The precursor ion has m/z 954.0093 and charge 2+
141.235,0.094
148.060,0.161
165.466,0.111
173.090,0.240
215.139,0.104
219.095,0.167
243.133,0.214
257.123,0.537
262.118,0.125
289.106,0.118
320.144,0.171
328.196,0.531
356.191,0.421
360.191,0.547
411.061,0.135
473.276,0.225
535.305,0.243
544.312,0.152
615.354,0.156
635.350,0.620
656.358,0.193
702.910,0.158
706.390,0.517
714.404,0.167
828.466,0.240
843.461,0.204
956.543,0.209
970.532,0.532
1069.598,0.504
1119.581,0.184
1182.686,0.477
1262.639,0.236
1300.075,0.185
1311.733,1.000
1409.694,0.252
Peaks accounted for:
y1: 148.060
y2: 219.095
y3: 320.144
b5: 356.191
b9: 828.466
b11: 970.532
b12: 1069.598
b13: 1182.686
b14: 1311.733
a5: 328.196
internal-GAGA: 257.123
internal-PVY: 360.191
internal-PVYL: 473.276
internal-PVYLA: 544.312
Top candidate: VGAGAPVYLAAVLEYLTAE
Conf.: very strong
Alternatives: n/a
Explained intensity: 56%
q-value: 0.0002
Measured neutral mass: 1906.004 Da

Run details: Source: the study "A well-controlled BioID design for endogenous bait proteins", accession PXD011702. Sample species: Homo sapiens. Conditions of this sample: strain: HCT116; material: cells; treatment: doxorubicin and biotin; dose: doxorubicin 1 µM; biotin 50 µM; time: 24 h; medium: McCoy's 5A with dialyzed FBS; extract: streptavidin enrichment of biotinylated proteins. The proteins were cleaved with trypsin. MS/MS acquired on Q Exactive. Fragments with a clear isotope pattern were recalculated as singly charged ions.